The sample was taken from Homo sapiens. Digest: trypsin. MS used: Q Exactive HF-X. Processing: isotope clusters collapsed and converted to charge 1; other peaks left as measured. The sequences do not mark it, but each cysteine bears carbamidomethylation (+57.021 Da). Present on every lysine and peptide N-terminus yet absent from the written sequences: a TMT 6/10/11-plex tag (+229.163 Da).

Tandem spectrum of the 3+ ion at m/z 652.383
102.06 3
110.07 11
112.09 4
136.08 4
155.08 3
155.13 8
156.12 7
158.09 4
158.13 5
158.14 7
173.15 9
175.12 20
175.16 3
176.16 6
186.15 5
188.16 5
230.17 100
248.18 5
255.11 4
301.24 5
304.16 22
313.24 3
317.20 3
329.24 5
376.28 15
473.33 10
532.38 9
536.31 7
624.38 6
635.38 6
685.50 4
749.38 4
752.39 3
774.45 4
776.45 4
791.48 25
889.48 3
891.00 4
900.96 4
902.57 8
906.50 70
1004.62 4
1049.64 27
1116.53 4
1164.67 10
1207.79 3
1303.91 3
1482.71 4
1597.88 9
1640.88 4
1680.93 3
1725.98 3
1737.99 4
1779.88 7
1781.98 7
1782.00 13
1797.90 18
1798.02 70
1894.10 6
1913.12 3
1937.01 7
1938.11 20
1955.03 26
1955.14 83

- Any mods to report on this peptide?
  No.

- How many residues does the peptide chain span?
  Number of residues: 10.

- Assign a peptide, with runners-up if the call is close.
  * VKFTDDRVCK 90%
* IKFSDDRVCK 5%

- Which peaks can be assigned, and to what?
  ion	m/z
Imm-R-NH3	112.09
intact tag	230.17
a1	301.24
b1	329.24
y1	376.28
y2	536.31
y3	635.38
y4-NH3	774.45
y4	791.48
y5-NH3	889.48
y5	906.50
b5	1049.64
b6	1164.67
precursor	1955.14

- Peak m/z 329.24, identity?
  m/z 329.24 is identified as b1, representing the first residue (V), charge 1+.